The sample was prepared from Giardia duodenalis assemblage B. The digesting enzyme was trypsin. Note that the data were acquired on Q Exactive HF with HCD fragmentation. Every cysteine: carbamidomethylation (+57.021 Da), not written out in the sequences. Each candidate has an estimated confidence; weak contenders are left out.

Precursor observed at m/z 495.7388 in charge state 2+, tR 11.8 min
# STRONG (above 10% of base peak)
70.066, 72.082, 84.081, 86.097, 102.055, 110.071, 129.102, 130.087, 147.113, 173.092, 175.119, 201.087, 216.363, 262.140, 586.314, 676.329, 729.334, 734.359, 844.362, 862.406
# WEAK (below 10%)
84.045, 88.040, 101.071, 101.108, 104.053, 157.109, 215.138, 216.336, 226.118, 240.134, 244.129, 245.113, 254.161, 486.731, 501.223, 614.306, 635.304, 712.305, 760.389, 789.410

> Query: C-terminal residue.
Lysine, symbol K.

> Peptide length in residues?
8 residues in total.

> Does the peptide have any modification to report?
No reportable modification.

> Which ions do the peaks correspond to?
147.113 -> y1; 262.140 -> y2; 254.161 -> b2; 501.223 -> b4; 614.306 -> b5; 729.334 -> b6; 844.362 -> b7; 129.102 -> y1-H2O; 130.087 -> y1-NH3; 244.129 -> y2-H2O; 245.113 -> y2-NH3; 712.305 -> b6-NH3; 586.314 -> a5; 486.731 -> precursor-H2O++; 70.066 -> imm(P); 84.081 -> imm(K-NH3); 86.097 -> imm(L/I); 88.040 -> imm(D); 101.108 -> imm(K)

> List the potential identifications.
RPSCIDDK (0.99)

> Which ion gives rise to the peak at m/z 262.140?
Peak m/z 262.140 -> y2: the last 2 residues (DK), charge 1+.